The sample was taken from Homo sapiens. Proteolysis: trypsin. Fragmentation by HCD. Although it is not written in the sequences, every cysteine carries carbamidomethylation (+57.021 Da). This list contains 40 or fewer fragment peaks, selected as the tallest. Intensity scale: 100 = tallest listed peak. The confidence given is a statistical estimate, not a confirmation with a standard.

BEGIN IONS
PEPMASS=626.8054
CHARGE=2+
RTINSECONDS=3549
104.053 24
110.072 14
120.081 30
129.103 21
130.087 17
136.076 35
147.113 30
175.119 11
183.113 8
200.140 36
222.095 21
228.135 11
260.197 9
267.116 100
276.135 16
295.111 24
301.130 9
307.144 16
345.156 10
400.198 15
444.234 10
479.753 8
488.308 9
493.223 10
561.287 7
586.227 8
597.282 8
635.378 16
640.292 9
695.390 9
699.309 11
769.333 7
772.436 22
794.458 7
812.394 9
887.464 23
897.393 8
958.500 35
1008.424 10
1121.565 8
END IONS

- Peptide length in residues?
  10 residues.

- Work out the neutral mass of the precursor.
  It comes to 1251.596 Da, via (m/z − 1.00728) × 2.

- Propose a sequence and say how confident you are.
  MYAN[Deamidated]HFDLLK
Estimated probability: 99%

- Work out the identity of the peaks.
  104.053 -> immonium M | 110.072 -> immonium H | 120.081 -> immonium F | 129.103 -> y1-H2O | 130.087 -> y1-NH3 | 136.076 -> immonium Y | 147.113 -> y1 | 260.197 -> y2 | 267.116 -> a2 | 295.111 -> b2 | 444.234 -> y7^2+ | 479.753 -> y8^2+ | 488.308 -> y4 | 561.287 -> y9^2+ | 635.378 -> y5 | 772.436 -> y6 | 887.464 -> y7 | 958.500 -> y8 | 1121.565 -> y9

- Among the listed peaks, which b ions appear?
  b2.

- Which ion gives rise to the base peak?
  The ion a2 accounts for m/z 267.116: the first 2 residues (MY), charge 1+, minus CO.

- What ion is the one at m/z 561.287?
  The peak at m/z 561.287 is the ion y9^2+, which here means the last 9 residues (YANHFDLLK), charge 2+.